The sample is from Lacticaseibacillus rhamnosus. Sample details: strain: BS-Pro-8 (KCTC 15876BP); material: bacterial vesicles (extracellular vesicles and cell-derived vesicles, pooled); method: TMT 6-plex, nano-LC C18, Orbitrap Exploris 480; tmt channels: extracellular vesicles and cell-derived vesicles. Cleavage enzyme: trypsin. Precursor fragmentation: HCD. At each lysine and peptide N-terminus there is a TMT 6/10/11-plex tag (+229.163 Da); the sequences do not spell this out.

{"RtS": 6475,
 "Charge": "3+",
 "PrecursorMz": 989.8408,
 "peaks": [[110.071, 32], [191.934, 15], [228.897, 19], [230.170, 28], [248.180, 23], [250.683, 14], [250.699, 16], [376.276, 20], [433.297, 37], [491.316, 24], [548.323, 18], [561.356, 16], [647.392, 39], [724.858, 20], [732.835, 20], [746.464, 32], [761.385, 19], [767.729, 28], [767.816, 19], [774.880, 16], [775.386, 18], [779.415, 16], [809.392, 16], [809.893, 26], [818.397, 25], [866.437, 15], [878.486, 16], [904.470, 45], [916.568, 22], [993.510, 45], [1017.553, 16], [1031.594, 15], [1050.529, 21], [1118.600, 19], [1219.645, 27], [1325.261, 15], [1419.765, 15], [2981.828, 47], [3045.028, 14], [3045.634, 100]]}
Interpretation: TDGLYVDGPYHTSITTLGGNDNAK (near certain, 99%)
PTMs: only the fixed ones
Elemental formula: C124[13C]8H205N31[15N]2O44
Calculated monoisotopic mass: 2966.5027 Da
Intensity explained: 42%
Peaks accounted for: imm H at 110.071; tag ion at 230.170; y1 at 376.276; y3 at 561.356; b12^2+ at 774.880; b12^2+ 13C at 775.386; b5 at 779.415; b13-18^2+ at 809.392; b13-18^2+ 13C at 809.893; b13^2+ at 818.397; b6 at 878.486; y7 at 904.470; b7 at 993.510; y8 at 1017.553; b8 at 1050.529; y9 at 1118.600; y10 at 1219.645; y12 at 1419.765